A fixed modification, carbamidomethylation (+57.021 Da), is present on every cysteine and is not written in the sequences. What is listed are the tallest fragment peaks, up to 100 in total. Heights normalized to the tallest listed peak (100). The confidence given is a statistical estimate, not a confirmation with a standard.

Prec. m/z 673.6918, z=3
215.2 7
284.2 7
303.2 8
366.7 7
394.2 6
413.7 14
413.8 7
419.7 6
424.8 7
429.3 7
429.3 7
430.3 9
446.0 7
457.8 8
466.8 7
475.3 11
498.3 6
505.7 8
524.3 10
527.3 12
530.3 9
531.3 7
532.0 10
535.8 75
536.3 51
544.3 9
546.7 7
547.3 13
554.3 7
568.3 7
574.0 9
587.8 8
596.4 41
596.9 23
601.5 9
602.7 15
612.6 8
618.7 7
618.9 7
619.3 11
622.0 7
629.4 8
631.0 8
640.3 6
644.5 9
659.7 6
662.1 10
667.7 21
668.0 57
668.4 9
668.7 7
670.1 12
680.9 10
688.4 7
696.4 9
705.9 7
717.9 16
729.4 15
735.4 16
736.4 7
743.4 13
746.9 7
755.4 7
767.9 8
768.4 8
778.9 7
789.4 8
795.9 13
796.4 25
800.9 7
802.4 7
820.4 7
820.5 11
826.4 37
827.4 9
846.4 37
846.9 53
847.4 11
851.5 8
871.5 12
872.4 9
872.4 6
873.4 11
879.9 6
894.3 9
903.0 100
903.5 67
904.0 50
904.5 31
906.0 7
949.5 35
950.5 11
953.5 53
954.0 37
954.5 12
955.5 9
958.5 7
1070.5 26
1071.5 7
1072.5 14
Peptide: ITLTGVHQVPTENVQVHF, 0.99
Mods: none
Chemical formula: C91H143N25O27
Precursor error: -2.5 ppm
Explained intensity: 33%
Backbone bonds with an ion: 11 of 17
Residues whose order the peaks leave open: G5-V6, H7-V9, T11-E12, Q15-V16, H17-F18
Matched peaks:
mz,ion
215.2,b2
303.2,y2
429.3,b4
475.3,b9 2+
524.3,b10 2+
530.3,y4
535.8,y9 2+
629.4,y5
668.0,prec-H2O 3+
717.9,y12 2+
743.4,y6
795.9,y14 2+
846.4,y15 2+
903.0,y16 2+
949.5,b9
950.5,b9 M+1
953.5,y17 2+
1070.5,y9
1071.5,y9 M+1

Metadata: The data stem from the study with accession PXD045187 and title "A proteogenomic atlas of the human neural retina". The biological material was derived from Homo sapiens. Conditions of this sample: material: neural retina; clinical group: healthy (no visual impairment). Digestion protease: chymotrypsin. Spectra were acquired on timsTOF Pro 2. Fragment m/z values are accurate only to about 0.5.